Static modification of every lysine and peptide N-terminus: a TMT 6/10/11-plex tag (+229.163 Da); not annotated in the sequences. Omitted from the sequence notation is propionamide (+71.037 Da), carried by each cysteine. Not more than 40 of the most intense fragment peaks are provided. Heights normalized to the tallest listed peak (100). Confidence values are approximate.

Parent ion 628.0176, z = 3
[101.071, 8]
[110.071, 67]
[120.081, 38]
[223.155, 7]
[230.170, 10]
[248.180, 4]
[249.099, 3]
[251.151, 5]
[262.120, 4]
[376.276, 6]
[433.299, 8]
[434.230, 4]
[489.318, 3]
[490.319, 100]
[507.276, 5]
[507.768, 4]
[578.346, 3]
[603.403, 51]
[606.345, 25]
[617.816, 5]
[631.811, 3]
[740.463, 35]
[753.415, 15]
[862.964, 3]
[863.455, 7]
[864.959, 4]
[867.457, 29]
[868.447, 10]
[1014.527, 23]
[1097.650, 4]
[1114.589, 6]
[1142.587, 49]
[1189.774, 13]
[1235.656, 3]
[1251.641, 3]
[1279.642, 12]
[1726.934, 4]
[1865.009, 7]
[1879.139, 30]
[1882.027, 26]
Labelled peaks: 376.28 [y(1) +K], 433.30 [y(2) +G], 490.32 [y(3) +G], 603.40 [y(4) +I], 740.46 [y(5) +H], 507.28 [b(2) +YN], 606.35 [b(3) +V], 753.42 [b(4) +F], 867.46 [b(5) +N], 1014.53 [b(6) +F], 1142.59 [b(7) +Q], 1279.64 [b(8) +H], 631.81 [b(8)-NH3^2], 578.35 [a(3)], 1114.59 [a(7)], 1251.64 [a(8)], 223.16 [int(HI-CO)], 251.15 [int(HI)], 262.12 [int(FN)], 101.07 [Imm-Q], 110.07 [Imm-H], 120.08 [Imm-F], 230.17 [cleaved tag]
Best match: YNVFNFQHIGGK
Reliability: 0.99
Modifications: only the fixed ones
Chemical formula: C83[13C]8H134N20[15N]2O21
Calculated monoisotopic mass: 1881.0303 Da
Error: +0.4 ppm
Intensity explained: 79%
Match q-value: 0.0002
From protein: Metabotropic glutamate receptor 3 (Grm3, Q9QYS2)
Protein's organism: Mus musculus

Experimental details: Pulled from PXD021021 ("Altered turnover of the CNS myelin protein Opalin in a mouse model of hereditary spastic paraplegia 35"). Sample: Mus musculus. The protease here was trypsin. Measured on LTQ Orbitrap Velos. These are deconvoluted peaks, so an ion of higher charge, the precursor included, can appear at its 1+ m/z.